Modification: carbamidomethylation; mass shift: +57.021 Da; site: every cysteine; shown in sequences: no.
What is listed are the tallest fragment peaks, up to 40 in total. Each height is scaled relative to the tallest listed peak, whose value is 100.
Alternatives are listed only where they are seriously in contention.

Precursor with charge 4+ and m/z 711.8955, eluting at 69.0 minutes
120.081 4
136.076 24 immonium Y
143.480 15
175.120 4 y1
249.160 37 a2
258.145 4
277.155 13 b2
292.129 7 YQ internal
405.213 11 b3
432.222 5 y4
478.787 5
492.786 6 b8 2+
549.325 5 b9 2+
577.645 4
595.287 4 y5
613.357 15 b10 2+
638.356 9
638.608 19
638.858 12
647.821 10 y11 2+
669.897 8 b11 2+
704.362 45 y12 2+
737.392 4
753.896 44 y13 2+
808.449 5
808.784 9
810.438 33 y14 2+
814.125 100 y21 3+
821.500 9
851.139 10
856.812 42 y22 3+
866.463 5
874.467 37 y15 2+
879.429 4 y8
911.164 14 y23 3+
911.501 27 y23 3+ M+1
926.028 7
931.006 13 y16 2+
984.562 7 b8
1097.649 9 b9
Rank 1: IYQPLRNVLQLVICRVGNLYAGER
Confidence: 99%
Mods: only the fixed ones; Formula: C127H210N38O34S; Precursor mass error: -2.2 ppm; Intensity explained: 82%; Bond coverage: 13 of 23; Neutral mass: 2843.553 Da; Residues the ladder does not order: P4-V8, C14-V16, G17-L19, A21-E23

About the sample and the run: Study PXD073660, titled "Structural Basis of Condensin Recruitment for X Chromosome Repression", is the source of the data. The sample was prepared from Caenorhabditis elegans. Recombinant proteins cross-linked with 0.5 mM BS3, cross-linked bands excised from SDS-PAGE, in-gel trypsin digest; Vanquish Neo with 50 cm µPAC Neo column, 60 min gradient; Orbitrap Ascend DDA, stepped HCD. Experimental condition: treatment: BS3 cross-linking; dose: 0.5 mM BS3; extract: in-gel trypsin digest of cross-linked bands. The digesting enzyme was trypsin. For these measurements the instrument was Orbitrap Ascend.